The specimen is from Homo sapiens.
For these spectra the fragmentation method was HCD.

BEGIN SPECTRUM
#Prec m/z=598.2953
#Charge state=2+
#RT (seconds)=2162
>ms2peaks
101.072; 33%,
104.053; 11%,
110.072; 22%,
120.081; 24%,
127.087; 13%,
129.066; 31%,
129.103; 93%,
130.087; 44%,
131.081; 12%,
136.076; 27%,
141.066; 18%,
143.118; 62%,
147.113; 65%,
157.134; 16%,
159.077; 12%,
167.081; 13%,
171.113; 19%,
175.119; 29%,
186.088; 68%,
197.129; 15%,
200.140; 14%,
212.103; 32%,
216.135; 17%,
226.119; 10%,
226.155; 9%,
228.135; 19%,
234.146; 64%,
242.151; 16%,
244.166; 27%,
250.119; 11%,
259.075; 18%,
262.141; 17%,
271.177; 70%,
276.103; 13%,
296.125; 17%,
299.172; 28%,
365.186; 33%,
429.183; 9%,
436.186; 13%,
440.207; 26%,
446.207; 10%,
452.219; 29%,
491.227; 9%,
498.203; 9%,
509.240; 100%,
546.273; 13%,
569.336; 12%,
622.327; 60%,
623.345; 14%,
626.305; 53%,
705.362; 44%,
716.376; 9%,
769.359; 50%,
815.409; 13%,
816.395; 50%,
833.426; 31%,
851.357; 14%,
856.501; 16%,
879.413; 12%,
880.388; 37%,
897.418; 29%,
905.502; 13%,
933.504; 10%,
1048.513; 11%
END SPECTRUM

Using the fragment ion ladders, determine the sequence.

From precursor m/z 598.2953 and charge 2+, the neutral mass comes to 1194.576 Da.

Series: y; read from: C-terminus; start: water plus a proton (19.018):
y1 147.113: +128.095 = K
y2 234.146: +87.033 = S
y3 365.186: +131.040 = M
y4 452.219: +87.033 = S
y5 509.240: +57.021 = G
y6 622.327: +113.087 = L/I
y7 769.359: +147.032 = M(+15.99)
y8 897.418: +128.059 = Q
Taking the last y ion from MH+ leaves 298.17 = a stretch that the mass alone does not identify

b series, N-terminal end first, starting from the mass of a proton (1.007):
b ion 129.066: +128.059 = possibly Q, or A + G (order not shown)
b ion 186.088: +57.022 = G
b ion 299.172: +113.084 = L/I

Together the steps give [128.059 Da]GLQM(+15.99)LGSMSK, with each open stretch written as its mass. L stands for leucine or isoleucine, which have the same mass.

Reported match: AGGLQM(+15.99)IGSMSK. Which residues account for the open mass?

Gap 128.059 -> AG (128.059)
The peptide's calculated mass is 1194.574 Da.

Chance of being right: 99%
Fragment ions: 147.113 -> y1 +K; 234.146 -> y2 +S; 365.186 -> y3 +M; 452.219 -> y4 +S; 509.240 -> y5 +G; 622.327 -> y6 +I; 769.359 -> y7 +M(+15.99); 897.418 -> y8 +Q; 129.066 -> b2 +AG; 186.088 -> b3 +G; 299.172 -> b4 +L; 129.103 -> y1-H2O; 130.087 -> y1-NH3; 216.135 -> y2-H2O; 491.227 -> y5-H2O; 705.362 -> y7-CH4SO; 833.426 -> y8-CH4SO; 879.413 -> y8-H2O; 880.388 -> y8-NH3; 440.207 -> y8-H2O^2; 101.072 -> a2; 271.177 -> a4; 143.118 -> int(GL-CO); 171.113 -> int(GL); 228.135 -> int(GGL); 242.151 -> int(LQ); 276.103 -> int(QM(+15.99)); 446.207 -> int(GLQM(+15.99)); 104.053 -> imm M